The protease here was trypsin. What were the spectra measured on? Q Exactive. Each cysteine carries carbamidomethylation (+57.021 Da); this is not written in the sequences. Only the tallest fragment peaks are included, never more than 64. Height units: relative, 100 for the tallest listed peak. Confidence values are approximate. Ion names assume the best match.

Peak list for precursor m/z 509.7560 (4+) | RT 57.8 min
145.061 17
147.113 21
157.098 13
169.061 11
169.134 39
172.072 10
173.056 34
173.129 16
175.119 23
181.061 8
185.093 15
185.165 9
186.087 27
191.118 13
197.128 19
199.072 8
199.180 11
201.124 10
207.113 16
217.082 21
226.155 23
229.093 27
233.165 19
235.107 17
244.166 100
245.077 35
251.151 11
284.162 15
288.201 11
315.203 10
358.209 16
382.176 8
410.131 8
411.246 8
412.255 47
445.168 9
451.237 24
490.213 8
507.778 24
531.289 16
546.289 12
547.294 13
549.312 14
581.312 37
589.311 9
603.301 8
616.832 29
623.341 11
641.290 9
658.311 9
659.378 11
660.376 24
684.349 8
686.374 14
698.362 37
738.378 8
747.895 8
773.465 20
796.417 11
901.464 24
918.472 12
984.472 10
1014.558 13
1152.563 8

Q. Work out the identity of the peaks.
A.
- 145.061: a2
- 147.113: y1
- 157.098: int(SP-CO)
- 169.134: int(PV-CO)
- 173.056: b2
- 173.129: int(LS-CO)
- 185.093: int(SP)
- 186.087: int(GQ)
- 197.128: int(PV)
- 201.124: int(LS)
- 207.113: int(YA-CO)
- 226.155: y2-H2O
- 235.107: int(YA)
- 244.166: y2
- 284.162: int(SPV)
- 315.203: y3
- 382.176: int(YAF)
- 412.255: y4
- 445.168: b5
- 451.237: y8 2+
- 490.213: int(SQHH)
- 507.778: y9 2+
- 531.289: y14 3+
- 549.312: y5
- 581.312: y10 2+
- 616.832: y11 2+
- 641.290: b7
- 686.374: y6
- 698.362: y12 2+
- 747.895: y13 2+
- 796.417: y14 2+
- 901.464: y8

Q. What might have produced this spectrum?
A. GDGQSPVYAFLSQHHPAPK (99%)

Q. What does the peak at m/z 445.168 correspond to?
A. The peak at m/z 445.168 is assigned to b5, which represents the first 5 residues (GDGQS), charge 1+.

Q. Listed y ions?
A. y1, y2, y3, y4, y5, y6, y8, y9, y10, y11, y12, y13 and y14.

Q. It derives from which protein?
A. Glutathione peroxidase (MXAN_2389, Q1D9R4), residues 138 to 156.